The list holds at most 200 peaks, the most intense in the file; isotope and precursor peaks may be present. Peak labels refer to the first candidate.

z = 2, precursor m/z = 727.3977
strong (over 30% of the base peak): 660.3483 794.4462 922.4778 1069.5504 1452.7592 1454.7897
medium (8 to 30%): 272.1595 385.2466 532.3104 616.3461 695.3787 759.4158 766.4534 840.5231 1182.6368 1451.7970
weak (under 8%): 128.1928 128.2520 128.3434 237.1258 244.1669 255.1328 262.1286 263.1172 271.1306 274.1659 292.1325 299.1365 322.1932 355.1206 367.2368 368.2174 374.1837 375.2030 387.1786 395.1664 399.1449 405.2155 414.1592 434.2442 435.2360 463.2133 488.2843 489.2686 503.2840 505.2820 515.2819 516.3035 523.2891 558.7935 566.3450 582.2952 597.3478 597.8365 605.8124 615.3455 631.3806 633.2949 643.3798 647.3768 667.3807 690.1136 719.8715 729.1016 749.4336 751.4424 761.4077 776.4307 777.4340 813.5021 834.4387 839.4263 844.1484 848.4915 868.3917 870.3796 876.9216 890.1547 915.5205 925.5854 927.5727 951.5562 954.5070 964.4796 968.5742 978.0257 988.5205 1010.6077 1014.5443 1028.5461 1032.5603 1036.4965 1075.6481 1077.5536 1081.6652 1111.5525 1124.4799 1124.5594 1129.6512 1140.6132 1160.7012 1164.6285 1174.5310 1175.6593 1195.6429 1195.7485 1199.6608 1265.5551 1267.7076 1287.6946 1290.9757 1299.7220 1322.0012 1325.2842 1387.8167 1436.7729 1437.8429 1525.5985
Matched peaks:
435.24: y(3) +RPY
660.35: y(5) +PQ
759.42: y(6) +V
922.48: y(7) +Y
1069.55: y(8) +F
1182.64: y(9) +L
272.16: b(2) +GK[hydroxyisobutyryl]
385.25: b(3) +L
532.31: b(4) +F
695.38: b(5) +Y
794.45: b(6) +V
1175.66: b(9) +PQR
255.13: b(2)-NH3
367.24: b(3)-H2O
368.22: b(3)-NH3
515.28: b(4)-NH3
776.43: b(6)-H2O
244.17: a(2)
667.38: a(5)
766.45: a(6)
523.29: int LFYV
Proposed peptides:
* GK[hydroxyisobutyryl]LFYVPQRPY (prob. 0.90)
Chemical formula: C71H104N16O17
Calculated mass: 1452.7765 Da
Cleavages seen: 7 of 10
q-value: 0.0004
From protein: ATP-binding cassette sub-family D member 3 (Abcd3, P55096)
Termini: one end was not made by the enzyme

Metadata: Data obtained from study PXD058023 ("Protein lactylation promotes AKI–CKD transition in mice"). Sample source (organism): Mus musculus. The sample: material: kidney. The proteins had been digested by trypsin. Recorded on timsTOF Pro. Fragments with a clear isotope pattern were recalculated as singly charged ions.